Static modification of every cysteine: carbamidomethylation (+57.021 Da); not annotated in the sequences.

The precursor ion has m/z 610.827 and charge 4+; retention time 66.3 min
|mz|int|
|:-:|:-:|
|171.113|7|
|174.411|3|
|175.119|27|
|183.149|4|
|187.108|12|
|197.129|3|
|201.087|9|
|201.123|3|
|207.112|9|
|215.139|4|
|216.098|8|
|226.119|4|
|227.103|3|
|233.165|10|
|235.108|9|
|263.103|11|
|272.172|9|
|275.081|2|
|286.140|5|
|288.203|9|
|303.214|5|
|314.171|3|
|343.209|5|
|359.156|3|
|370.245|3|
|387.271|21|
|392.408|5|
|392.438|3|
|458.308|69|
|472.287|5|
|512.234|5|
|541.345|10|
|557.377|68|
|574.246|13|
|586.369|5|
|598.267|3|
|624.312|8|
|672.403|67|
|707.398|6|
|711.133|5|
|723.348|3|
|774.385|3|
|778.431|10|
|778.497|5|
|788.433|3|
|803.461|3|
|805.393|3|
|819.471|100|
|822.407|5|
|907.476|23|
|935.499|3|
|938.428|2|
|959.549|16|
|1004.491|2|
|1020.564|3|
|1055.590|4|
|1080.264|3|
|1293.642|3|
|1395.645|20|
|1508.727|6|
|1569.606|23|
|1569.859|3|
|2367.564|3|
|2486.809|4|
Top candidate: TNKDDPTISHTANLLFDVAVLR, very strong
Calculated mass: 2439.2758 Da
Share of listed intensity explained: 65%
Bonds covered: 12 of 21
Observed mass: 2439.279 Da
Residues the ladder does not order: T1-N2, K3-D5, P6-I8, S9-N13
Annotation:
y_7+: 819.471
y_4+: 458.308
y_5+: 557.377
y_6+: 672.403
y_1+: 175.119
y_3+: 387.271
b_13+: 1395.645
b_5+: 574.246
FD internal: 263.103
y_14++: 778.431
FD-CO internal: 235.108
y_2+: 288.203
b_2+: 216.098
VA internal: 171.113
b_14+: 1508.727
DVA internal: 286.140
TI internal: 215.139
IS internal: 201.123
y_3-NH3+: 370.245
KDD internal: 359.156
TI-H2O internal: 197.129

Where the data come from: The sample under study is from Schistosoma mansoni. Conditions of this sample: material: esophageal fragment; time: adult, 45 days after mouse infection. The digest was prepared with trypsin.